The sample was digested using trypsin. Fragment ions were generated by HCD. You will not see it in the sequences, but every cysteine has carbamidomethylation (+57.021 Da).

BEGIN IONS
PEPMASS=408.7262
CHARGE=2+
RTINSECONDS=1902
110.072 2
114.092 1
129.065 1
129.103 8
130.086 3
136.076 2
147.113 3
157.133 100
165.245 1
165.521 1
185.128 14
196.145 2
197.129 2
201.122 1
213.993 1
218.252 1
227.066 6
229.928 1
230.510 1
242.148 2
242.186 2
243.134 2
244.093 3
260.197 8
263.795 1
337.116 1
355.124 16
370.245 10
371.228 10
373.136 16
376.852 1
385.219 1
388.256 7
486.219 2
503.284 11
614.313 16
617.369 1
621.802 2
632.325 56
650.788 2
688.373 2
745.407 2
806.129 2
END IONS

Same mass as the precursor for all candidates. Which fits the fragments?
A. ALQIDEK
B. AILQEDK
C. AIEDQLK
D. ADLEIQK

Option C. b and y ions matched to peaks: 4 for A, 4 for B, 7 for C and 3 for D.

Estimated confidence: near certain
Fragment ions: 147.11 y(1); 260.20 y(2); 388.26 y(3); 503.28 y(4); 632.33 y(5); 745.41 y(6); 185.13 b(2); 129.10 y(1)-H2O; 130.09 y(1)-NH3; 242.19 y(2)-H2O; 370.25 y(3)-H2O; 371.23 y(3)-NH3; 614.31 y(5)-H2O; 157.13 a(2); 242.15 internal-QL; 243.13 internal-IE; 244.09 internal-DQ; 355.12 internal-EDQ-H2O; 373.14 internal-EDQ; 486.22 internal-IEDQ